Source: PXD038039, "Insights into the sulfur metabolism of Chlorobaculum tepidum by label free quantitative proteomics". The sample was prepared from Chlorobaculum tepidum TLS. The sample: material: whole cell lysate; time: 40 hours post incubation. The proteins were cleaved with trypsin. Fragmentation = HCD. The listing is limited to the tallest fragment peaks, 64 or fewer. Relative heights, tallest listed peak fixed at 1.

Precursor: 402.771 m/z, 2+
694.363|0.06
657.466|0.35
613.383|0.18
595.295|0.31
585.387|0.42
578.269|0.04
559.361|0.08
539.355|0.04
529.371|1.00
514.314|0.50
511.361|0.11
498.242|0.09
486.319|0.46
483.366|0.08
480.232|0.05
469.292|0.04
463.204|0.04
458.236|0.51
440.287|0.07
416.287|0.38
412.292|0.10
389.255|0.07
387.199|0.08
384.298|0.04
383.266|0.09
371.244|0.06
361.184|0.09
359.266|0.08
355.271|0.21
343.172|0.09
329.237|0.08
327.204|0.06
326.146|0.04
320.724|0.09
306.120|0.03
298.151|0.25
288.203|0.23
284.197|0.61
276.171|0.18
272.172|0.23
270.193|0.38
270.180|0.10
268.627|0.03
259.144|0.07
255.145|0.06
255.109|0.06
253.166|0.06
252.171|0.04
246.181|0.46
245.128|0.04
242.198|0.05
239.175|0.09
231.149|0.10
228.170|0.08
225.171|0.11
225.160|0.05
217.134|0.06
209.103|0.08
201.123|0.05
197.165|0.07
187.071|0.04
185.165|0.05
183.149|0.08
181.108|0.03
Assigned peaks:
- 228.170: y2-H2O
- 246.181: y2
- 259.144: b2-NH3
- 270.180: internal GLV
- 276.171: b2
- 284.197: internal LGL
- 320.724: y6-NH3++
- 329.237: y6++
- 359.266: y3
- 371.244: b3-H2O
- 383.266: internal LGLV
- 389.255: b3
- 412.292: internal KLGL
- 416.287: y4
- 529.371: y5
- 559.361: b5
- 657.466: y6
Potential peptides:
#1 FKLGLVK - 99%
Elemental formula: C40H69N9O8; Calculated mass: 803.5269 Da; Share of listed intensity explained: 40%; Bond coverage: 5 of 6; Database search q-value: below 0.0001; Protein's organism: Chlorobaculum tepidum; Neutral mass: 803.527 Da
Probable second peptide in the scan: RLPFVHADRP/3 at m/z 403.23, with b2 270.193, y2 272.172, y3 387.199, y4 458.236, b4 514.314, y5 595.295, b5 613.383, y6 694.363